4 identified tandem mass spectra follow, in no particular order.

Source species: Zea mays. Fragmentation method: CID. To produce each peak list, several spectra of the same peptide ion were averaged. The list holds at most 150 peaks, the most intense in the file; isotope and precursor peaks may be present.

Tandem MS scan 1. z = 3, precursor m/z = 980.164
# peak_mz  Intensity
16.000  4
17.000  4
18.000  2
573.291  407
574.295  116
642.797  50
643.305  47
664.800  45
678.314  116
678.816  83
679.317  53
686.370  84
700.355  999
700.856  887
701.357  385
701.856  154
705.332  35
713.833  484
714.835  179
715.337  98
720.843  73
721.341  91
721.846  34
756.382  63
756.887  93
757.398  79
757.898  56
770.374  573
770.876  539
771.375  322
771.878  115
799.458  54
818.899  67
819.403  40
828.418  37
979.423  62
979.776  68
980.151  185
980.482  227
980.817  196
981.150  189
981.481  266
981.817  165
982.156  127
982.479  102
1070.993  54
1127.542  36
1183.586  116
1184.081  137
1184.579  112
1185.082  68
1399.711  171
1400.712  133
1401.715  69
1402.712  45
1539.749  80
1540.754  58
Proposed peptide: VPTVSMHFAGGAEAALPPENYLIPVDSR 90%
Formula: C132H204N34O40S
Theoretical neutral mass: 2937.4695 Da
What each peak is:
573.291  y5+
686.370  y6+ +I
799.458  y7+ +L
1399.711  y12+
700.355  y12++
642.797  b13++
678.314  b14++ +A
713.833  b15++ +A
1539.749  b16+ +L
770.374  b16++
818.899  b17++ +P
1183.586  b23++
980.151  p+++
574.295  y5+ isotope
643.305  b13++ isotope
678.816  b14++ isotope
679.317  b14++ 2nd isotope
700.856  y12++ isotope
701.357  y12++ 2nd isotope
701.856  y12++ 3rd isotope
770.876  b16++ isotope
771.375  b16++ 2nd isotope
771.878  b16++ 3rd isotope
819.403  b17++ isotope
980.482  p+++ isotope
980.817  p+++ 2nd isotope
981.150  p+++ 3rd isotope
1184.081  b23++ isotope
1184.579  b23++ 2nd isotope
1185.082  b23++ 3rd isotope
1400.712  y12+ isotope
1401.715  y12+ 2nd isotope
1402.712  y12+ 3rd isotope
1540.754  b16+ isotope

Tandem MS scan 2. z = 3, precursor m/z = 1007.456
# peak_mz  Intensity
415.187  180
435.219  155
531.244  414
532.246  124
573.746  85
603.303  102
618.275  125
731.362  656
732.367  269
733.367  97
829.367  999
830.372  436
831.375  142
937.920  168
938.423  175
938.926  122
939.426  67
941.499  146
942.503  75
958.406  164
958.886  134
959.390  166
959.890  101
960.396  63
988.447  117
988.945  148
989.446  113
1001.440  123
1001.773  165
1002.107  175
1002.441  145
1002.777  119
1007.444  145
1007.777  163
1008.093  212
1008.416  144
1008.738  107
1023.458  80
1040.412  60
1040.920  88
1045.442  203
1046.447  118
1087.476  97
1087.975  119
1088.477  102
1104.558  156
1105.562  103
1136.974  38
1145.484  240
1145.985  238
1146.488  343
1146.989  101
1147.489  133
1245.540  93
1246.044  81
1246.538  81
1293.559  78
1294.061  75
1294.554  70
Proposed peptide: YAVTPAQPLYGTGYDNYTSEPNSPGDSR 90%
Formula: C132H190N34O48
Theoretical neutral mass: 3019.3472 Da
What each peak is:
531.244  y5+
618.275  y6+ +S
829.367  y8+ +PN
415.187  y8++
958.406  y9+ +E
1045.442  y10+ +S
573.746  y11++ +T
958.886  y18++
1040.412  y19++ +Y
1145.484  y21++ +PL
1293.559  y24++ +PAQ
435.219  b4+
603.303  b6+ +PA
731.362  b7+ +Q
941.499  b9+ +PL
1104.558  b10+ +Y
1136.974  y21-NH3++
1001.440  p-H2O+++
1007.444  p+++
532.246  y5+ isotope
732.367  b7+ isotope
733.367  b7+ 2nd isotope
830.372  y8+ isotope
831.375  y8+ 2nd isotope
942.503  b9+ isotope
959.390  y18++ isotope
959.890  y18++ 2nd isotope
960.396  y18++ 3rd isotope
1001.773  p-H2O+++ isotope
1002.107  p-H2O+++ 2nd isotope
1002.441  p-H2O+++ 3rd isotope
1007.777  p+++ isotope
1040.920  y19++ isotope
1046.447  y10+ isotope
1105.562  b10+ isotope
1145.985  y21++ isotope
1146.488  y21++ 2nd isotope
1146.989  y21++ 3rd isotope
1294.061  y24++ isotope
1294.554  y24++ 2nd isotope

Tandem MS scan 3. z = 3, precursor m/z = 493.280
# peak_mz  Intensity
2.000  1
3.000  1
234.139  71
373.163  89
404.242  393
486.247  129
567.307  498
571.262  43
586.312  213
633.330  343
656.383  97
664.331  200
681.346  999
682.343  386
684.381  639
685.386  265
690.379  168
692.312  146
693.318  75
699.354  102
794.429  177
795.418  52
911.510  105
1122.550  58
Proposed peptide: VLKEDVLNYAVSK 99%
Formula: C67H112N16O21
Theoretical neutral mass: 1476.8188 Da
What each peak is:
234.139  y2+ +SK
404.242  y4+ +AV
567.307  y5+ +Y
681.346  y6+ +N
794.429  y7+ +L
633.330  y11++
684.381  b6+
911.510  b8+ +LN
656.383  a6+
373.163  int. KED
486.247  int. LKED
682.343  y6+ isotope
685.386  b6+ isotope

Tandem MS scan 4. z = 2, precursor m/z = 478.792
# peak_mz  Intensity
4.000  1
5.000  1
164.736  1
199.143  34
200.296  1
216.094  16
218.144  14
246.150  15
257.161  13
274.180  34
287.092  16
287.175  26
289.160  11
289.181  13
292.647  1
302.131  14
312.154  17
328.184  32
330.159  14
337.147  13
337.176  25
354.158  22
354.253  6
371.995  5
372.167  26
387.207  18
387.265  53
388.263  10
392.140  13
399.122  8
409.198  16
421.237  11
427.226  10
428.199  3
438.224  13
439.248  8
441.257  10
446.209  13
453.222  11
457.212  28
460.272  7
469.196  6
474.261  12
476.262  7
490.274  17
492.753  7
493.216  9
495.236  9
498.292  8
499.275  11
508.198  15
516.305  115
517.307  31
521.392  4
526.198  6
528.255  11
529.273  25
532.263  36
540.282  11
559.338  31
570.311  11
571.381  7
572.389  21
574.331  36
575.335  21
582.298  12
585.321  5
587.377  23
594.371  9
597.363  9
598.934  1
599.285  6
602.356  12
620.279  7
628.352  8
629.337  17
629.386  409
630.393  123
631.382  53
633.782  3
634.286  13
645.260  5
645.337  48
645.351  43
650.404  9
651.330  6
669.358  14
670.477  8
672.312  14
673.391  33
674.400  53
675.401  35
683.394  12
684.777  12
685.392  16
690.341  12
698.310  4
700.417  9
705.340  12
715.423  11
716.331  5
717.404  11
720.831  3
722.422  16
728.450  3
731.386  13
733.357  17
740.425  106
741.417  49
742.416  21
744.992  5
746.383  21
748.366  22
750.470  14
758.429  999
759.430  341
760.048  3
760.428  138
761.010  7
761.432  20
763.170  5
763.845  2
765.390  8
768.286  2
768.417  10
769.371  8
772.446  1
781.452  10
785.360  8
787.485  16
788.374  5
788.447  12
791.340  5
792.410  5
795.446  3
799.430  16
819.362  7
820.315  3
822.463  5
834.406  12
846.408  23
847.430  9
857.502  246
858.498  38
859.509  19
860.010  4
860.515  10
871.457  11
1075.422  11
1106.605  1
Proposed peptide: VVELEIVR 99%
Formula: C43H77N11O13
Theoretical neutral mass: 955.5702 Da
What each peak is:
274.180  y2+ +VR
387.265  y3+ +I
516.305  y4+ +E
629.386  y5+ +L
758.429  y6+ +E
857.502  y7+ +V
199.143  b2+ +VV
328.184  b3+ +E
441.257  b4+ +L
570.311  b5+ +E
683.394  b6+ +I
257.161  y2-NH3+
498.292  y4-H2O+
499.275  y4-NH3+
740.425  y6-H2O+
741.417  y6-NH3+
354.158  int. ELE-H2O
372.167  int. ELE
388.263  y3+ isotope
517.307  y4+ isotope
630.393  y5+ isotope
742.416  y6-NH3+ isotope
759.430  y6+ isotope
760.428  y6+ 2nd isotope
761.432  y6+ 3rd isotope
858.498  y7+ isotope
859.509  y7+ 2nd isotope
860.515  y7+ 3rd isotope